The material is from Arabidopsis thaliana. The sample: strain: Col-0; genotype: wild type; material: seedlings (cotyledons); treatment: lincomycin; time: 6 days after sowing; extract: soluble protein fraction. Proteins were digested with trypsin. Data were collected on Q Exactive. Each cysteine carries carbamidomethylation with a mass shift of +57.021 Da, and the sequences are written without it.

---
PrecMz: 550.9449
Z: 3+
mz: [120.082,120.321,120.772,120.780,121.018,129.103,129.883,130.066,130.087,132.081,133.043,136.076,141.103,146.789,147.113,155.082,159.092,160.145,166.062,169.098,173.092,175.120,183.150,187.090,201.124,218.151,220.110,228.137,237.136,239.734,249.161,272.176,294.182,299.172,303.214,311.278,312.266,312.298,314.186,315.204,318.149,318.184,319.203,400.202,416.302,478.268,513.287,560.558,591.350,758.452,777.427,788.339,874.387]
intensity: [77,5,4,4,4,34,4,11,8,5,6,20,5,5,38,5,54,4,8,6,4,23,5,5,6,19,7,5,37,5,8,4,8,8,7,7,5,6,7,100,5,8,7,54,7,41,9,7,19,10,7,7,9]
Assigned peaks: 147.113 -> y1 +K; 218.151 -> y2 +A; 315.204 -> y3 +P; 478.268 -> y4 +Y; 591.350 -> y5 +I; 777.427 -> y6 +W; 237.136 -> b2 +VH; 400.202 -> b3 +Y; 513.287 -> b4 +I; 874.387 -> b7 +CNS; 129.103 -> y1-H2O; 130.087 -> y1-NH3; 201.124 -> y2-NH3; 141.103 -> int PA-CO; 169.098 -> int PA; 133.043 -> C(cam) immonium; 136.076 -> Y immonium; 159.092 -> W immonium
Peptide call: VHYICNSWIYPAK
Assignment confidence: 0.99
Formula: C78H111N19O19S | Theoretical neutral mass: 1649.8024 Da | Precursor error: +6.3 ppm | Share of listed intensity explained: 61% | Backbone bonds with an ion: 9 of 12 | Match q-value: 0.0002